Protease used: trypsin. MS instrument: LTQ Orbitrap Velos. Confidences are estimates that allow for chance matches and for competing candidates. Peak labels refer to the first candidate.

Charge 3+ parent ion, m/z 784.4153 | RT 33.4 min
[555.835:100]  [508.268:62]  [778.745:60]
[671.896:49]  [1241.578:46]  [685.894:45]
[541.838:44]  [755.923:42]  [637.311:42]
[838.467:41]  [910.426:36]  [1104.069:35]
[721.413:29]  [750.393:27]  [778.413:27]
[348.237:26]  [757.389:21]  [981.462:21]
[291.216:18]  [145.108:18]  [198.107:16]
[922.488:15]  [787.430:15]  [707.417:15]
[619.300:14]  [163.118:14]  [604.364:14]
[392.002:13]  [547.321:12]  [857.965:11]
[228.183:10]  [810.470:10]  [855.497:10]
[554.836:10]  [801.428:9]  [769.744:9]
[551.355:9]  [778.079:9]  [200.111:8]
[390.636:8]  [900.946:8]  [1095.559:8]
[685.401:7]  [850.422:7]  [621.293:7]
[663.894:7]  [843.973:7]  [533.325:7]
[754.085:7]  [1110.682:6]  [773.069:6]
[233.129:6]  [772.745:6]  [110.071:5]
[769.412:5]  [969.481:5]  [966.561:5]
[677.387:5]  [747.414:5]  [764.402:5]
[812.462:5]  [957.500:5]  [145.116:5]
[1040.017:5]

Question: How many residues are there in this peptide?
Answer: Number of residues: 16.

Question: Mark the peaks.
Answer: {"291.216": "y1 +K[iTRAQ4plex]", "348.237": "y2 +G", "508.268": "y3 +C[Carbamidomethyl]", "637.311": "y4 +E", "750.393": "y5 +L", "910.426": "y6 +C[Carbamidomethyl]", "981.462": "y7 +A", "1241.578": "y9 +PY", "621.293": "y9²⁺", "757.389": "y10²⁺ +K[iTRAQ4plex]", "850.422": "y12²⁺ +GE", "900.946": "y13²⁺ +T", "969.481": "y14²⁺ +H", "551.355": "b3 +[iTRAQ4plex]-RIH", "838.467": "b6 +TGE", "555.835": "b7²⁺ +K[iTRAQ4plex]", "604.364": "b8²⁺ +P", "685.894": "b9²⁺ +Y", "721.413": "b10²⁺ +A", "801.428": "b11²⁺ +C[Carbamidomethyl]", "857.965": "b12²⁺ +L", "922.488": "b13²⁺ +E", "619.300": "y4-H2O", "547.321": "b7-NH3²⁺", "677.387": "b9-NH3²⁺", "810.470": "a6", "778.413": "precursor-H2O³⁺", "778.745": "precursor-NH3³⁺", "533.325": "internal K[iTRAQ4plex]PY", "110.071": "immonium H"}

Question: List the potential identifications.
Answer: [iTRAQ4plex]-RIHTGEK[iTRAQ4plex]PYAC[Carbamidomethyl]LEC[Carbamidomethyl]GK[iTRAQ4plex] (99%)